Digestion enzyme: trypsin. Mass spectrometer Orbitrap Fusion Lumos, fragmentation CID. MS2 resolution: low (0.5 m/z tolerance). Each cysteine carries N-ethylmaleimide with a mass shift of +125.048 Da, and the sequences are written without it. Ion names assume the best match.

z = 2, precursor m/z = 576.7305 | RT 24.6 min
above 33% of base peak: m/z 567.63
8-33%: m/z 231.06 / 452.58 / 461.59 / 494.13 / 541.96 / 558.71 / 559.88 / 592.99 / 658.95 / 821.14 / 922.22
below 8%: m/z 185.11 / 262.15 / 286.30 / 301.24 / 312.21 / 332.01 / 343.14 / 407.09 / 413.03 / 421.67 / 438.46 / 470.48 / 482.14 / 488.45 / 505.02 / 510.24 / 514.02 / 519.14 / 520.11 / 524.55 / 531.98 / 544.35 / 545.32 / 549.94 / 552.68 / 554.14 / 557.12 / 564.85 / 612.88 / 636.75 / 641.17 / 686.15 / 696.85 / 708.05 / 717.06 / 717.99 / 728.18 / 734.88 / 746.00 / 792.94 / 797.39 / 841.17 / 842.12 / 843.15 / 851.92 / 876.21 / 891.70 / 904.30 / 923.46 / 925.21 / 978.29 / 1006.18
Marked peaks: 231.06 = b2 | 332.01 = b3 | 407.09 = y3 | 452.58 = y7-H2O²⁺ | 461.59 = y7²⁺ | 494.13 = y4 | 541.96 = b4-H2O | 567.63 = parent-H2O²⁺ | 592.99 = y5 | 641.17 = b5-H2O | 658.95 = b5 | 728.18 = b6-H2O | 746.00 = b6 | 821.14 = y6 | 904.30 = y7-H2O | 922.22 = y7 | 1006.18 = b8
Best hit: DDTCVSMEK [0.99]
Mods: only the fixed ones
Molecular formula: C45H73N11O20S2
Precursor error: -0.9 ppm
Backbone bonds with an ion: 6 of 8
Stretches of unproven order: M7-E8